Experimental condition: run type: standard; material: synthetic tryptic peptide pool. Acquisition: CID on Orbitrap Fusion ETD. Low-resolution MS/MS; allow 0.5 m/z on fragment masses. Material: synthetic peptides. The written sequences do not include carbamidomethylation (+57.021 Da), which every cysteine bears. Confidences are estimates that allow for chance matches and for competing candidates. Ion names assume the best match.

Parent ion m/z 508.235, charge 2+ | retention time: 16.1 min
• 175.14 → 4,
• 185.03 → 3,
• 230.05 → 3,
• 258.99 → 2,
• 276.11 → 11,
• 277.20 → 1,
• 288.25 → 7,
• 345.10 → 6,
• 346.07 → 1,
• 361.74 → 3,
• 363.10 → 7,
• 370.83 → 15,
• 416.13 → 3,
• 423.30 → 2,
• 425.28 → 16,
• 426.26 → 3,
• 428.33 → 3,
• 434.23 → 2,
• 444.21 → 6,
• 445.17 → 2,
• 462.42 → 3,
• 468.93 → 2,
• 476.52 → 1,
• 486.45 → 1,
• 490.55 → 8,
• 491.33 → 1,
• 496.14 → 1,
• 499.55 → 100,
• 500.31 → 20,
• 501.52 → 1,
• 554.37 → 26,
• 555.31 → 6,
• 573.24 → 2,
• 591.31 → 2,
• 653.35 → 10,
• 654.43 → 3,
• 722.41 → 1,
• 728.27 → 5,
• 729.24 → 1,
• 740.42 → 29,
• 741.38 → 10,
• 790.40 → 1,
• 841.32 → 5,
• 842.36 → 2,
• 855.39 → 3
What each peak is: 175.14 y1, 288.25 y2, 425.28 y3, 554.37 y4, 653.35 y5, 740.42 y6, 370.83 y6²⁺, 855.39 y7, 428.33 y7²⁺, 276.11 b2, 363.10 b3, 591.31 b5, 728.27 b6, 841.32 b7, 361.74 y6-H2O²⁺, 345.10 b3-H2O, 444.21 b4-H2O, 573.24 b5-H2O, 499.55 prec-H2O²⁺, 426.26 y3 iso1, 445.17 b4-H2O iso1, 555.31 y4 iso1, 654.43 y5 iso1, 729.24 b6 iso1, 741.38 y6 iso1, 842.36 b7 iso1
Assignment: CDSVEHLR 0.99
PTMs: only the fixed ones; Chemical formula: C40H66N14O15S; Intensity explained: 83%; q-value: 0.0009; Precursor neutral mass: 1014.455 Da